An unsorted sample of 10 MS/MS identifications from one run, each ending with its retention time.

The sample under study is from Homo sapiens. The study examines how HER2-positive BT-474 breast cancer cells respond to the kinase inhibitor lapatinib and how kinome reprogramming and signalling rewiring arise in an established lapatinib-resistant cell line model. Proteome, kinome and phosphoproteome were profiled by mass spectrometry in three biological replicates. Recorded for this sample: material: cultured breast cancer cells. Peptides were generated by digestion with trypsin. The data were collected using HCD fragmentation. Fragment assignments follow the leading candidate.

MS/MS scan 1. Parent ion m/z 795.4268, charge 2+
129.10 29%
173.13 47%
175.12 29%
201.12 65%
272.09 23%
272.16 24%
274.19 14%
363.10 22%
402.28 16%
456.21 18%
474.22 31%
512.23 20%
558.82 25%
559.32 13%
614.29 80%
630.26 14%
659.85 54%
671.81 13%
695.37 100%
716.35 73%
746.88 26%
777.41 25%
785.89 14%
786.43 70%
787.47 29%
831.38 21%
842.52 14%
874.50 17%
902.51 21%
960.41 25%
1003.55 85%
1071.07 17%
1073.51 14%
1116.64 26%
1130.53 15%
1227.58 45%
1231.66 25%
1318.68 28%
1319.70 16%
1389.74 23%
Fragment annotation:
175.12 → y1 +R
274.19 → y2 +V
402.28 → y3 +K
787.47 → y6 +EQK
902.51 → y7 +D
1003.55 → y8 +T
1116.64 → y9 +I
558.82 → y9^2
1231.66 → y10 +D
659.85 → y11^2 +S
1389.74 → y12 +A
695.37 → y12^2
201.12 → b2 +SL
272.16 → b3 +A
474.22 → b5 +SD
456.21 → b5-18
173.13 → a2
786.43 → p-18^2
Assignment: SLASDITDEQKKVR, secure, 99%
Recorded at 52.8 min

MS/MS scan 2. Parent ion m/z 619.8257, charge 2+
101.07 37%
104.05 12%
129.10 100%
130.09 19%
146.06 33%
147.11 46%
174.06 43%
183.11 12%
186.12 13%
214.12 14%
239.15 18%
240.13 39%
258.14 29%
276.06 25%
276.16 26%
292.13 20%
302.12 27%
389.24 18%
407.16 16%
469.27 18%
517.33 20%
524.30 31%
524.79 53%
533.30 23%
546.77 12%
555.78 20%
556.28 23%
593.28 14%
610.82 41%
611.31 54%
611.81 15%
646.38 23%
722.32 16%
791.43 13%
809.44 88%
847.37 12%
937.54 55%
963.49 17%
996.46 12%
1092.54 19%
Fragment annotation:
147.11 → y1 +K
276.16 → y2 +E
389.24 → y3 +L
517.33 → y4 +K
646.38 → y5 +E
809.44 → y6 +Y
937.54 → y7 +K
469.27 → y7^2
533.30 → y8^2 +Q
174.06 → b1 +[+42.0106]-M
302.12 → b2 +Q
593.28 → b4 +KY
722.32 → b5 +E
963.49 → b7 +KL
1092.54 → b8 +E
546.77 → b8^2
129.10 → y1-18
130.09 → y1-17
258.14 → y2-18
791.43 → y6-18
524.30 → y8-18^2
524.79 → y8-17^2
146.06 → a1
610.82 → p-18^2
611.31 → p-17^2
101.07 → imm Q
104.05 → imm M
Assignment: [+42.0106]-MQKYEKLEK, secure, 99%
Recorded at 46.6 min

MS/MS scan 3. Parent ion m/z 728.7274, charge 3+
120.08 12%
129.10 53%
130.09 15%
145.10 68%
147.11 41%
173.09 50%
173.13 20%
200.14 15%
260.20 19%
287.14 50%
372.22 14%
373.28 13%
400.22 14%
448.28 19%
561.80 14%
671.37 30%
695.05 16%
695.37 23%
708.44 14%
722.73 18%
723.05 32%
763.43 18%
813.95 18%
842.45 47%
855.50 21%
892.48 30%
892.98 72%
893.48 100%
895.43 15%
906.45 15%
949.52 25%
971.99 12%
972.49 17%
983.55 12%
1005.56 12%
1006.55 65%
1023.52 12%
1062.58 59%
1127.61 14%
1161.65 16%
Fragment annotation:
147.11 → y1 +K
260.20 → y2 +L
373.28 → y3 +L
763.43 → y6 +NFE
892.48 → y7 +E
1005.56 → y8 +I
1062.58 → y9 +G
1161.65 → y10 +V
813.95 → y14^2
842.45 → y15^2 +G
892.98 → y16^2 +T
949.52 → y17^2 +L
1006.55 → y18^2 +N
671.37 → y18^3
695.05 → y19^3 +A
173.09 → b2 +TA
287.14 → b3 +N
400.22 → b4 +L
895.43 → b9
1023.52 → b10 +K
561.80 → b11^2 +V
906.45 → b17^2
129.10 → y1-18
130.09 → y1-17
145.10 → a2
372.22 → a4
722.73 → p-18^3
723.05 → p-17^3
120.08 → imm F
893.48 → y16^2 13C
Assignment: TANLTGHAEKVGIENFELLK, secure, 99%
Recorded at 80.9 min

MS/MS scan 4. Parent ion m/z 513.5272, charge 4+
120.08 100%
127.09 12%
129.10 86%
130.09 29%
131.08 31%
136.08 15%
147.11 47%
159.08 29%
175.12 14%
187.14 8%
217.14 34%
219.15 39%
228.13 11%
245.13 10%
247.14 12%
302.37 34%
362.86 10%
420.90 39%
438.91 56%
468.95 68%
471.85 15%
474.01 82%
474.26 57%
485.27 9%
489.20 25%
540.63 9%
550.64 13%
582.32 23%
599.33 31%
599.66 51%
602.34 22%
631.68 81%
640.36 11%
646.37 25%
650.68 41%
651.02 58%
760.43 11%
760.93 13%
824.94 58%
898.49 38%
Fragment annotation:
147.11 → y1 +K
582.32 → y9^2
646.37 → y10^2 +K
468.95 → y11^3 +L
760.43 → y12^2 +D
824.94 → y13^2 +E
898.49 → y14^2 +F
599.33 → y14^3
631.68 → y15^3 +P
474.01 → y15^4
650.68 → y16^3 +G
159.08 → b2 +TG
129.10 → y1-18
130.09 → y1-17
131.08 → a2
228.13 → a3
217.14 → int. PF-28
245.13 → int. PF
485.27 → int. LKEN
489.20 → int. PFED
120.08 → imm F
136.08 → imm Y
474.26 → y15^4 13C
599.66 → y14^3 13C
651.02 → y16^3 13C
760.93 → y12^2 13C
Assignment: TGPFEDLKENLIREYVK, secure, 99%
Recorded at 93.2 min

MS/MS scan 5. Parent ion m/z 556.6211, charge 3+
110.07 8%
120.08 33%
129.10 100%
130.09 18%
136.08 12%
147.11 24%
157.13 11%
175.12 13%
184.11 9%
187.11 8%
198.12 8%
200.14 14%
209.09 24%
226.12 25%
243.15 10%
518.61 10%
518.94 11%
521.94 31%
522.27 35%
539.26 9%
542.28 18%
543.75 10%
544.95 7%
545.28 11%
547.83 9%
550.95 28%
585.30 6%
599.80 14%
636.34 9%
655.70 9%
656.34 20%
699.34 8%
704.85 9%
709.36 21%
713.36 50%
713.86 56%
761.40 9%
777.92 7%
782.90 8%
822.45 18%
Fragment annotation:
147.11 → y1 +K
709.36 → y5
822.45 → y6 +L
542.28 → y8^2 +NF
599.80 → y9^2 +D
656.34 → y10^2 +I
713.36 → y11^2 +N
518.61 → y12^3 +K
243.15 → b2 +NK
585.30 → b5 +NID
699.34 → b6 +N
129.10 → y1-18
130.09 → y1-17
704.85 → y11-17^2
226.12 → b2-17
550.95 → p-17^3
120.08 → imm F
136.08 → imm Y
518.94 → y12^3 13C
713.86 → y11^2 13C
Assignment: NKNIDNFLNRYEK, secure, 99%
Recorded at 59.5 min

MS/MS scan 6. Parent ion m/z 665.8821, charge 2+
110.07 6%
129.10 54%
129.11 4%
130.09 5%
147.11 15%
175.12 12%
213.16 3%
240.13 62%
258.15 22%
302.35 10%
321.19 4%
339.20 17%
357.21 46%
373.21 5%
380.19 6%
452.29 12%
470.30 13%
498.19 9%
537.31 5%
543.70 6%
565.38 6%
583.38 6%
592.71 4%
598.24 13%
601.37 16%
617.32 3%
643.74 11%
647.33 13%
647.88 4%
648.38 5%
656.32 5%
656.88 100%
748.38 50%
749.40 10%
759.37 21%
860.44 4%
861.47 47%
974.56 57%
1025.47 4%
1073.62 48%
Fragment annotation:
147.11 → y1 +K
647.33 → y5
748.38 → y6 +T
861.47 → y7 +L
974.56 → y8 +L
1073.62 → y9 +V
537.31 → y9^2
601.37 → y10^2 +K
258.15 → b2 +EK
357.21 → b3 +V
470.30 → b4 +L
583.38 → b5 +L
129.10 → y1-18
130.09 → y1-17
240.13 → b2-18
339.20 → b3-18
452.29 → b4-18
565.38 → b5-18
656.88 → p-18^2
213.16 → int. VL
Assignment: EKVLLTEENKK, secure, 99%
Recorded at 27.4 min

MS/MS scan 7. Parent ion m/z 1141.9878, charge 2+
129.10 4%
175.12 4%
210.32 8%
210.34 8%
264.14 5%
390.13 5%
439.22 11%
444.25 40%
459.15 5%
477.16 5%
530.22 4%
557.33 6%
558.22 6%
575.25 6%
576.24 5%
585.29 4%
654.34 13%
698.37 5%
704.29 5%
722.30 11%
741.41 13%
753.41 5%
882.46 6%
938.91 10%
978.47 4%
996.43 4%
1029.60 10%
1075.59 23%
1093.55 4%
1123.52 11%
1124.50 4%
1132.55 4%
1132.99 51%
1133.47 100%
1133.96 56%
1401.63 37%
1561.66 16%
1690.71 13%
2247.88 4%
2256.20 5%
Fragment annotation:
439.22 → y3 +YEK
654.34 → y5 +SK
753.41 → y6 +V
882.46 → y7 +E
1401.63 → y11
1561.66 → y12 +C[+57.0215]
1690.71 → y13 +E
938.91 → y15^2 +SV
996.43 → y16^2 +D
722.30 → b6
129.10 → y1-18
390.13 → b3-17
477.16 → b4-17
575.25 → b5-18
576.24 → b5-17
704.29 → b6-18
264.14 → a2
1132.99 → p-18^2
1133.47 → p-17^2
444.25 → int. EVSK
Assignment: QYDSVEC[+57.0215]PFC[+57.0215]DEVSKYEK, secure, 99%
Recorded at 72.5 min

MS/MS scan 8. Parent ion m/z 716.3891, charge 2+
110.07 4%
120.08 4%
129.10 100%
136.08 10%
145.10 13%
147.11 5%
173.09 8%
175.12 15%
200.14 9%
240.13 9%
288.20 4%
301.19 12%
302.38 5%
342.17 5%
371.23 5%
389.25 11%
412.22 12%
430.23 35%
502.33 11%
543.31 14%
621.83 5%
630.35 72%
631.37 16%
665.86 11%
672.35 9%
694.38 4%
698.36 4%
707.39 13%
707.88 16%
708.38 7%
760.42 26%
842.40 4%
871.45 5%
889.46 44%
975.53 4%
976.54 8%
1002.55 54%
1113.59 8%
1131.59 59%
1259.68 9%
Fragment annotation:
175.12 → y1 +R
288.20 → y2 +L
389.25 → y3 +T
502.33 → y4 +I
760.42 → y6 +EE
889.46 → y7 +E
1002.55 → y8 +L
1131.59 → y9 +E
1259.68 → y10 +K
630.35 → y10^2
665.86 → y11^2 +A
173.09 → b2 +TA
301.19 → b3 +K
430.23 → b4 +E
543.31 → b5 +L
672.35 → b6 +E
871.45 → y7-18
1113.59 → y9-18
621.83 → y10-17^2
412.22 → b4-18
145.10 → a2
707.39 → p-18^2
200.14 → int. AK
371.23 → int. KEL
707.88 → p-18^2 13C
Assignment: TAKELEEEITLR, secure, 99%
Recorded at 66.0 min

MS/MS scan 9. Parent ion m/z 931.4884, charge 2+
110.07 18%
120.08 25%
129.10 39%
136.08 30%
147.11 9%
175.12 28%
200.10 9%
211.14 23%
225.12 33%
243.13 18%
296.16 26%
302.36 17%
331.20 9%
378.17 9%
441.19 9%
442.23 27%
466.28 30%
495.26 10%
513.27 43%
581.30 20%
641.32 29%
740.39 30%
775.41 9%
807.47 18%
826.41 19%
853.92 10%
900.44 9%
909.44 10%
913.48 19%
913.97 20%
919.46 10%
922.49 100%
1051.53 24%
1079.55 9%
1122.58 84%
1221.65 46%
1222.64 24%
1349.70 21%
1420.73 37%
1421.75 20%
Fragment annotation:
175.12 → y1 +R
466.28 → y3 +KY
581.30 → y4 +D
807.47 → y6 +IL
922.49 → y7 +D
1051.53 → y8 +E
1122.58 → y9 +A
1221.65 → y10 +V
1349.70 → y11 +Q
1420.73 → y12 +A
853.92 → y15^2 +SAQ
243.13 → b2 +[+42.0106]-LS
442.23 → b4 +AQ
513.27 → b5 +A
641.32 → b6 +Q
740.39 → b7 +V
225.12 → b2-18
296.16 → b3-18
495.26 → b5-18
200.10 → int. AQ
136.08 → imm Y
Assignment: [+42.0106]-LSAQAQVAEDILDKYR, secure, 99%
Recorded at 98.9 min

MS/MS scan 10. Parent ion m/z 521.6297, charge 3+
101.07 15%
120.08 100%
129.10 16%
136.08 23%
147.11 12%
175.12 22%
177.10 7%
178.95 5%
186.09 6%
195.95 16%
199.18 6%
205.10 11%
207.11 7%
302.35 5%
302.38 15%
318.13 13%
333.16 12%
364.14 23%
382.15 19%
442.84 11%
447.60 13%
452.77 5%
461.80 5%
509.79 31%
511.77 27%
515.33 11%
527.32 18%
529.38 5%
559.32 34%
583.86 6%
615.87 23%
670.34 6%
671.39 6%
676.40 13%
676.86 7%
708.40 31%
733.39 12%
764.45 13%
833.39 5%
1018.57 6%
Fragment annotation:
175.12 → y1 +R
529.38 → y4 +KLI
452.77 → y7^2 +M[+15.9949]LD
1018.57 → y8 +N
509.79 → y8^2
559.32 → y9^2 +V
615.87 → y10^2 +I
708.40 → y12^2 +GQ
205.10 → b2 +FG
333.16 → b3 +Q
527.32 → y9-64^2
583.86 → y10-64^2
671.39 → y11-17^2
177.10 → a2
186.09 → int. GQ
101.07 → imm Q
120.08 → imm F
Assignment: FGQIVNM[+15.9949]LDKLIR, secure, 99%
Recorded at 98.5 min